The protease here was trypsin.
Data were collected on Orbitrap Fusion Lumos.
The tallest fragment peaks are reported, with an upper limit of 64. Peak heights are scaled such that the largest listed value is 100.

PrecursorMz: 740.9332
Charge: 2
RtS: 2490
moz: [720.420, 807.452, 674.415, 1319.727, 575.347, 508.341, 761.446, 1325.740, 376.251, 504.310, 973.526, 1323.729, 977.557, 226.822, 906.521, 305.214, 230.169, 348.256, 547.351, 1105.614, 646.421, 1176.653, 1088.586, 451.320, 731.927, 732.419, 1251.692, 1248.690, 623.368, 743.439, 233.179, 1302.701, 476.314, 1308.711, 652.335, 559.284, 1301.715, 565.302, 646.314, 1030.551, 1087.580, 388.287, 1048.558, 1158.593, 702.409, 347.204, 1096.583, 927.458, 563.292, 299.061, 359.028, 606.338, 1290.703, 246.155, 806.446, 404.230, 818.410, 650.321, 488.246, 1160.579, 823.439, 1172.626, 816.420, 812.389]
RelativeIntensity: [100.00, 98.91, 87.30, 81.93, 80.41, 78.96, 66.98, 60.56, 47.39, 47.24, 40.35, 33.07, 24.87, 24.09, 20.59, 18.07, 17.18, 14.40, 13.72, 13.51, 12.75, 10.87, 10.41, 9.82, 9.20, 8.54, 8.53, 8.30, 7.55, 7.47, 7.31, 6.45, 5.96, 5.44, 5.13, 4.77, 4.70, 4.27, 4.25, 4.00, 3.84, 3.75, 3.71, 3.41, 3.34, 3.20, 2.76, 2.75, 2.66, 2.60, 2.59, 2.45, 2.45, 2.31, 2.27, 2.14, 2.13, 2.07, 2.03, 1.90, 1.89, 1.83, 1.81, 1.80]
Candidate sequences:
#1 (tmtpro)-AQAVSPDGK(tmtpro): 99%
Formula: C52[13C]14H111N13[15N]4O20; Monoisotopic mass: 1479.8542 Da; Mass error: -1.6 ppm; Matched intensity: 71%; Cleavages seen: 8 of 8; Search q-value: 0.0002; Observed mass: 1479.852 Da; Order not shown by the fragments: none
Assignments: y1 +K(tmtpro) 451.320 | y2 +G 508.341 | y3 +D 623.368 | y4 +P 720.420 | y5 +S 807.452 | y5^2 404.230 | y6 +V 906.521 | y7 +A 977.557 | y8 +Q 1105.614 | b1 +(tmtpro)-A 376.251 | b2 +Q 504.310 | b3 +A 575.347 | b4 +V 674.415 | b5 +S 761.446 | b7 +PD 973.526 | b8 +G 1030.551 | y3-NH3 606.338 | y4-H2O 702.409 | y8-NH3 1088.586 | b5-H2O 743.439 | a1 348.256 | a2 476.314 | a3 547.351 | a4 646.421 | p-H2O^2 731.927 | p-NH3^2 732.419 | intact tag 305.214